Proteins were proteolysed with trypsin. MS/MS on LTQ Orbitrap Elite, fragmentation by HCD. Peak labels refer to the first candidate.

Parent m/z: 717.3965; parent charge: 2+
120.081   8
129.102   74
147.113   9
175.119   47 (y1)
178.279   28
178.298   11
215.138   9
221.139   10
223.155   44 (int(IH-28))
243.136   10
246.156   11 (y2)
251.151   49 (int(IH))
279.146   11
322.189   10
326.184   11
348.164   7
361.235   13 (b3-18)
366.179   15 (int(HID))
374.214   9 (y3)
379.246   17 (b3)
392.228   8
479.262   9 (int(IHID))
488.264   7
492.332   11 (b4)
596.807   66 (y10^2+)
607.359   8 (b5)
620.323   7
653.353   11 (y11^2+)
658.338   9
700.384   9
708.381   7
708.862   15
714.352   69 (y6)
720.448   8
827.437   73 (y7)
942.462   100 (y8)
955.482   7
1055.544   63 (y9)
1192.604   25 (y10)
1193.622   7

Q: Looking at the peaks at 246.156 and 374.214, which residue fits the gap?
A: A difference of 128.058 is observed; it matches glutamine (Q), residue mass 128.059.

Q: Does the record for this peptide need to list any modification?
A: Negative.

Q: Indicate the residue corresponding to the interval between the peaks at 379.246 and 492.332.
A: The step is 113.086; leucine or isoleucine (L/I) has residue mass 113.084 and matches it.

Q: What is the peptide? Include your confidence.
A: KIHIDLPNEQAR
Confidence: 0.99
Other possibilities: none found

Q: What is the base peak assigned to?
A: The peak at m/z 942.462 is y8: the last 8 residues (DLPNEQAR), charge 1+.

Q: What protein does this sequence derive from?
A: 26S proteasome regulatory subunit 10B (Psmc6, P62334), residues 298 to 309.

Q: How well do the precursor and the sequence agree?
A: We calculate m/z 717.3966, so the error is -0.1 ppm.